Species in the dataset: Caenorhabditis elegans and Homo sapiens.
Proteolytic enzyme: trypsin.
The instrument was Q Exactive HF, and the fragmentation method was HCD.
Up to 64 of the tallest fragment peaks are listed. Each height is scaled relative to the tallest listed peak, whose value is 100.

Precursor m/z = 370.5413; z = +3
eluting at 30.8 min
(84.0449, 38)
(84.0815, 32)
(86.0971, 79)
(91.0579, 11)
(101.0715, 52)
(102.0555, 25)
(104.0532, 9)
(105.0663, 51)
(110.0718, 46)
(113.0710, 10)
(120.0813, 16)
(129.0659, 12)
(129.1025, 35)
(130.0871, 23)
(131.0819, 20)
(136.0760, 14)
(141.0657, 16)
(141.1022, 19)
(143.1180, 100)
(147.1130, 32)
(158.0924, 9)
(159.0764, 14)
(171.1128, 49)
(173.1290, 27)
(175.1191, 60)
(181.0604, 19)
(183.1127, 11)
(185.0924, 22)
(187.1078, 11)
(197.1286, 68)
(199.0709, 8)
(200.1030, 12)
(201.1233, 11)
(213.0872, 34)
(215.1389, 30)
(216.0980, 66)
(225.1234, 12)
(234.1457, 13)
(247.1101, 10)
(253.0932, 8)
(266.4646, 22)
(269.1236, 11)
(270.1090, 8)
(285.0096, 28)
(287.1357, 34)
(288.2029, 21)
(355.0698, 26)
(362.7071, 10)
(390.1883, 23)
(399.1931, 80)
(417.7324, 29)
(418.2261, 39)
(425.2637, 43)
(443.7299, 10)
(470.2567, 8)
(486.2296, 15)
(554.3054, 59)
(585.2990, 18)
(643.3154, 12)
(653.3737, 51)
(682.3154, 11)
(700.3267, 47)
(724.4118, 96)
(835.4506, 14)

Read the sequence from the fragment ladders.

For precursor m/z 370.5413 and charge 3+: neutral mass 1108.602 Da.

The y series is read from the C-terminus and starts from water plus a proton (19.018):
y1 175.1191: +156.1013 = R
y2 288.2029: +113.0838 = L/I
y3 425.2637: +137.0608 = H
y4 554.3054: +129.0417 = E
y5 653.3737: +99.0683 = V
y6 724.4118: +71.0381 = A
MH+ minus the last y ion: 385.20 = residues left unassigned

Sequence with mass gaps: (385.20 Da)AVEHLR. I and L are not distinguished.

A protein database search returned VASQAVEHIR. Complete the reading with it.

385.20: VASQ, 385.196 by calculation
Whole peptide: calculated 1108.599 Da, measured 1108.602.

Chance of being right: 99%
Assignments:
  143.1180 a(2)
  724.4118 y(6)
  86.0971 imm(L/I)
  175.1191 y(1)
  554.3054 y(4)
  101.0715 imm(Q)
  653.3737 y(5)
  171.1128 b(2)
  110.0718 imm(H)
  425.2637 y(3)
  418.2261 y(7)-NH3(2+)
  84.0449 imm(E-H2O)
  287.1357 int(ASQ)
  417.7324 y(7)-H2O(2+)
  102.0555 imm(E)
  288.2029 y(2)
  835.4506 y(7)-NH3
  269.1236 int(ASQ-H2O)
  362.7071 y(6)(2+)
  158.0924 y(1)-NH3
  470.2567 y(8)(2+)